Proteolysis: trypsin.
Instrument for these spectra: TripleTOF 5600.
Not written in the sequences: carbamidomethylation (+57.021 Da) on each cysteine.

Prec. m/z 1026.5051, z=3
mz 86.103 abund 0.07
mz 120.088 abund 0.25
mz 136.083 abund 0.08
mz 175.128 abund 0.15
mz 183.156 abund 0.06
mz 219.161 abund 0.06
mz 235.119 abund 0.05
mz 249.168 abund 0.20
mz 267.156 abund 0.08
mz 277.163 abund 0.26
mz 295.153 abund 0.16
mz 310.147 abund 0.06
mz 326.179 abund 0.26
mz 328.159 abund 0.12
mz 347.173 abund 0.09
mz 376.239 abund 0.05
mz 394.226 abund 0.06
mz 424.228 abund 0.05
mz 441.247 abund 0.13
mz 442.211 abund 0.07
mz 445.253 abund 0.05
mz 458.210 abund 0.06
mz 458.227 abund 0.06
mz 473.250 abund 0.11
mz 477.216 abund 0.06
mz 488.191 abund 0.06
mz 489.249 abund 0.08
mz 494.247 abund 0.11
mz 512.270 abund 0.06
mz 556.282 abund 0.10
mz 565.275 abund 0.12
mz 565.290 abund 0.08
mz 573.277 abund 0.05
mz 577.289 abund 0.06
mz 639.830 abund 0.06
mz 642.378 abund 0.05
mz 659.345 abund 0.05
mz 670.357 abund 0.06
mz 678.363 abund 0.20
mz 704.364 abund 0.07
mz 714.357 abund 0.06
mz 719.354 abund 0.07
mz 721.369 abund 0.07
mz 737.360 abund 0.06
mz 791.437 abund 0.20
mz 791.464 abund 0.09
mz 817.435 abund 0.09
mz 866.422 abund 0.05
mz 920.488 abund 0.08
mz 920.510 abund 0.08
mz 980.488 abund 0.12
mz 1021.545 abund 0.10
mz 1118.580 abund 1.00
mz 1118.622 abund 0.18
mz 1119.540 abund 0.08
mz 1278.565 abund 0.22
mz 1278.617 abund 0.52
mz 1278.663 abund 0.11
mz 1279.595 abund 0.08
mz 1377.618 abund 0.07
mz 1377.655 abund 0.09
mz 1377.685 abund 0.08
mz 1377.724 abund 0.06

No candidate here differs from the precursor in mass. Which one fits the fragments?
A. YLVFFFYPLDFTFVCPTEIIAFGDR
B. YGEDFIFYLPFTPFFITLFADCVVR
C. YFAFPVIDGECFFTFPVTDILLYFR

The answer is YLVFFFYPLDFTFVCPTEIIAFGDR, option A.

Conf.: 99%
Peak labels: 347.173 (y(3)); 565.275 (y(5)); 678.363 (y(6)); 791.437 (y(7)); 920.488 (y(8)); 1021.545 (y(9)); 1118.580 (y(10)); 1278.617 (y(11)); 1377.685 (y(12)); 670.357 (b(5)); 817.435 (b(6)); 980.488 (b(7)); 477.216 (y(4)-NH3); 442.211 (int(FFF)); 458.210 (int(FFY))